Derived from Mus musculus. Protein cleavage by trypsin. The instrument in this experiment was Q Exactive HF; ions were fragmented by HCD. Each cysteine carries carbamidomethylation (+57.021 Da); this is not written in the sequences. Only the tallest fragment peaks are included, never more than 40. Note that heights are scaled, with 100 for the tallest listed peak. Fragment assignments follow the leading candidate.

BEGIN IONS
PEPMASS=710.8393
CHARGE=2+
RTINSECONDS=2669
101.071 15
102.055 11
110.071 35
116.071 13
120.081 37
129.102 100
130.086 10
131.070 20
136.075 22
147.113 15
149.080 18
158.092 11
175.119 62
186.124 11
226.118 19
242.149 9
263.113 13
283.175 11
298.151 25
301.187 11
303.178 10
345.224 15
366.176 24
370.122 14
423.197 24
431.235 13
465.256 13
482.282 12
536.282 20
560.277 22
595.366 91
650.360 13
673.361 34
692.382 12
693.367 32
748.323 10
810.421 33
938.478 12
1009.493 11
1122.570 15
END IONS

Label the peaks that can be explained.
175.119 = y1; 110.071 = imm H; 673.361 = y5; 810.421 = y6; 560.277 = y4; 101.071 = imm Q; 370.122 = b3; 431.235 = y3; 938.478 = y7; 158.092 = y1-NH3; 102.055 = imm E; 303.178 = y2; 748.323 = b6

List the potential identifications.
[Gln->pyro-Glu]-QEELQHLEQQR [90%]

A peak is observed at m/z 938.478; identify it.
Ion: y7. m/z: 938.478. Corresponds to the last 7 residues (QHLEQQR), charge 1+.

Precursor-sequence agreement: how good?
The error is -7.2 ppm relative to the theoretical m/z of 710.8444.

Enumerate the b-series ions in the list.
b3 and b6.

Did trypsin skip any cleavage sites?
Count: 0.